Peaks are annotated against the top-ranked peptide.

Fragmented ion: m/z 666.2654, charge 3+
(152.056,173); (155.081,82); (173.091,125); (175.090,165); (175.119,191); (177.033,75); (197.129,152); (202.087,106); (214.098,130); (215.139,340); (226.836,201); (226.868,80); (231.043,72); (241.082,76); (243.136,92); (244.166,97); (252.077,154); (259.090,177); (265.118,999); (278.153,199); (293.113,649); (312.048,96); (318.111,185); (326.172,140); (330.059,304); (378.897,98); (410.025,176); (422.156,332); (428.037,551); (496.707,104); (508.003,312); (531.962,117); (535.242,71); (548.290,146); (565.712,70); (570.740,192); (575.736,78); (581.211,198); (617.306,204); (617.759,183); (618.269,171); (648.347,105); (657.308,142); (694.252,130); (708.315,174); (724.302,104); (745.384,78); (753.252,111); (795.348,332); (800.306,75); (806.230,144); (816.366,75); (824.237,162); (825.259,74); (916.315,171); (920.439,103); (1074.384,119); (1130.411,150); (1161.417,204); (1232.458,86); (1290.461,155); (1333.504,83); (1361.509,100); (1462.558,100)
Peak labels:
ion	m/z
a2	265.118
b2	293.113
y7	795.348
b3	422.156
y2	278.153
y6	708.315
b5-H2O	618.269
y9	1290.461
y5	548.290
y10	1361.509
y11	1462.558
b4	535.242
Proposed peptide: YEEITASC[+305.0682]SC[+57.0215]GNVMK
Conf.: fairly high
Elemental formula: C78H125N21O32S4
Calculated monoisotopic mass: 1995.7682 Da
Matched intensity: 31%
Bonds covered: 9 of 14
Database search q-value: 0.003
Organism: Escherichia coli
Residues the ladder does not order: Y1-E2, S7-C8, G11-V13, M14-K15

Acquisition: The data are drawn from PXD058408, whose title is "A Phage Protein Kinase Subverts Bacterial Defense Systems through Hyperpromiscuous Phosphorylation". Organism(s): Escherichia coli. Digestion of the proteins employed trypsin. Ions fragmented via HCD.